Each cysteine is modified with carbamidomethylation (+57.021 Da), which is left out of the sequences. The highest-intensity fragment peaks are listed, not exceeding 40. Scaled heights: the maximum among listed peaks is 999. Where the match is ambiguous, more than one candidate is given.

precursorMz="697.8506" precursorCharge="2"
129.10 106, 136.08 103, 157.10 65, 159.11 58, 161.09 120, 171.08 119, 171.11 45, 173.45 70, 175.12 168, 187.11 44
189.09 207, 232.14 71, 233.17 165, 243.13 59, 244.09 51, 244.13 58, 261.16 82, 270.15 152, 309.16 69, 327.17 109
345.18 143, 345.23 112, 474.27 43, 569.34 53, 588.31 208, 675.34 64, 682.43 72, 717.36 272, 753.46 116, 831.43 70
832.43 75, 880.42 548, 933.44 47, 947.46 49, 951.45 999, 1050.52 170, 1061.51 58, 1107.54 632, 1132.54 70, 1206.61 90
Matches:
  TSVGVAYENELGR [high]
Modifications: none; Elemental formula: C59H95N17O22; Calculated mass: 1393.6838 Da; Intensity explained: 83%; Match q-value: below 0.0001; Taxon: Fusobacterium nucleatum; Observed mass: 1393.687 Da; Order taken from the database: T1-S2
Fragment annotation: 129.10 is int VG-CO, 136.08 is imm Y, 157.10 is int VG, 159.11 is int SV-CO, 161.09 is a2, 171.08 is b2-H2O, 171.11 is int VA, 175.12 is y1, 187.11 is int SV, 189.09 is b2, 232.14 is y2, 243.13 is int EL, 244.09 is int EN, 244.13 is int SVG, 270.15 is b3-H2O, 327.17 is b4-H2O, 345.18 is b4, 345.23 is y3, 474.27 is y4, 588.31 is y5, 717.36 is y6, 880.42 is y7, 933.44 is y8-H2O, 951.45 is y8, 1050.52 is y9, 1107.54 is y10, 1206.61 is y11

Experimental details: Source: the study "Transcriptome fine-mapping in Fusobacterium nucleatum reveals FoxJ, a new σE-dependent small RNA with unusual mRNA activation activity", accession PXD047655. This sample is of Fusobacterium nucleatum subsp. nucleatum ATCC 23726 origin. The sample: strain: ATCC 23726; material: cells; genome: NZ_CP028109.1. The peptides result from digestion with trypsin. The spectra come from Orbitrap Fusion, and fragmentation was by HCD.